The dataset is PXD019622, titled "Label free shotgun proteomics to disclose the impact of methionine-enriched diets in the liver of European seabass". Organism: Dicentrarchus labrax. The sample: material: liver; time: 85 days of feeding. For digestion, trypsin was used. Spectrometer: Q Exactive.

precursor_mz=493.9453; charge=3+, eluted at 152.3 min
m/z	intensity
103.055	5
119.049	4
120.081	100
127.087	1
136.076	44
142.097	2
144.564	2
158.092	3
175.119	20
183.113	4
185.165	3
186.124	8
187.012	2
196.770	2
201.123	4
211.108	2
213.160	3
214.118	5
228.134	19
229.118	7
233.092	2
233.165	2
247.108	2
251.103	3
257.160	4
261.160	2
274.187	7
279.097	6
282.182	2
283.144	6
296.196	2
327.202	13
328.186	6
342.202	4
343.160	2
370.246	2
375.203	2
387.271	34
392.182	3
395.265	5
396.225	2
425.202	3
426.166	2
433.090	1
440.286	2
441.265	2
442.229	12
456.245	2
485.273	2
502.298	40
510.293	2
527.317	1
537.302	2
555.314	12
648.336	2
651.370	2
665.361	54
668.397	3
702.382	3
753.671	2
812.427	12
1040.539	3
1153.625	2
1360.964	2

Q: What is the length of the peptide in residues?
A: Residue count: 12.

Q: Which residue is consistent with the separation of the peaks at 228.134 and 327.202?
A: The spacing of 99.068 matches valine (V), whose residue mass is 99.068.

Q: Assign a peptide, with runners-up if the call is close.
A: INVLDIFYDLVR, probability 0.99

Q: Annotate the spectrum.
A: 175.12 y1, 274.19 y2, 387.27 y3, 502.30 y4, 665.36 y5, 812.43 y6, 1040.54 y8, 1153.63 y9, 228.13 b2, 327.20 b3, 440.29 b4, 555.31 b5, 668.40 b6, 158.09 y1-NH3, 257.16 y2-NH3, 370.25 y3-NH3, 485.27 y4-NH3, 648.34 y5-NH3, 211.11 b2-NH3, 537.30 b5-H2O, 651.37 b6-NH3, 527.32 a5, 185.17 int VL-CO, 186.12 int NV-CO, 201.12 int LD-CO, 213.16 int VL, 214.12 int NV, 229.12 int LD, 233.17 int IF-CO, 251.10 int YD-CO, 261.16 int IF, 279.10 int YD, 328.19 int VLD, 342.20 int LDI, 392.18 int YDL, 426.17 int FYD, 442.23 int NVLD, 120.08 immonium F, 136.08 immonium Y

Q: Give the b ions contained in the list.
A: b2, b3, b4, b5 and b6.

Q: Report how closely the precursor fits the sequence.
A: Expected m/z 493.9450; deviation +0.5 ppm.

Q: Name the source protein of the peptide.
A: Ras-related protein Rap-1b (RAP1B, E6ZF63), residues 152 to 163.